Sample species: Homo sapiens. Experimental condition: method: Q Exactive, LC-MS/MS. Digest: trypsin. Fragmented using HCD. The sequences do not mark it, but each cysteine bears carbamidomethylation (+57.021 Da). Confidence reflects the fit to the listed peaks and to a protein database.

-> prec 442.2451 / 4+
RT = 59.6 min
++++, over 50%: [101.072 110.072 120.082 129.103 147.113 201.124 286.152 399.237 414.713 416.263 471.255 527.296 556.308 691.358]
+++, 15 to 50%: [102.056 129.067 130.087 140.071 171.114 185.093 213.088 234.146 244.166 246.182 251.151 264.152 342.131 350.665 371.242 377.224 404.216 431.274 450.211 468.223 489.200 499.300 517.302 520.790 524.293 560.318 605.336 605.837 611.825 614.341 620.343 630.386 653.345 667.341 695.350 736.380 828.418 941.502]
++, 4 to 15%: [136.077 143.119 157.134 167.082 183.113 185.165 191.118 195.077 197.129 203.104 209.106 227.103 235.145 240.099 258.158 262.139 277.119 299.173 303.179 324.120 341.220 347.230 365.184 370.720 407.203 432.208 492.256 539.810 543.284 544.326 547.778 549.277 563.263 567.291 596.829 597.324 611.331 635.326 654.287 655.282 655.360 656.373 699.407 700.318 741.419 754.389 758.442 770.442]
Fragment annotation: 101.072 immonium Q, 102.056 immonium E, 110.072 immonium H, 129.103 y1-H2O, 130.087 y1-NH3, 143.119 internal AV-CO, 147.113 y1, 171.114 internal AV, 191.118 b3-H2O²⁺, 251.151 internal LH, 258.158 a2, 264.152 b4²⁺, 286.152 b2, 299.173 internal QAV, 371.242 a3, 399.237 b3, 414.713 y6²⁺, 431.274 y3, 471.255 y7²⁺, 499.300 a4, 520.790 y8²⁺, 527.296 b4, 556.308 y9²⁺, 560.318 y4, 611.331 y10-H2O²⁺, 611.825 y10-NH3²⁺, 620.343 y10²⁺, 655.360 b5, 691.358 y5, 828.418 y6, 941.502 y7
Call: RELQQAVLHMEQRK (confidence 0.99)
Modifications: none
Monoisotopic mass: 1764.9417 Da
Mass error: +5.4 ppm
Share of listed intensity explained: 50%
Organism: Homo sapiens
Observed mass: 1764.951 Da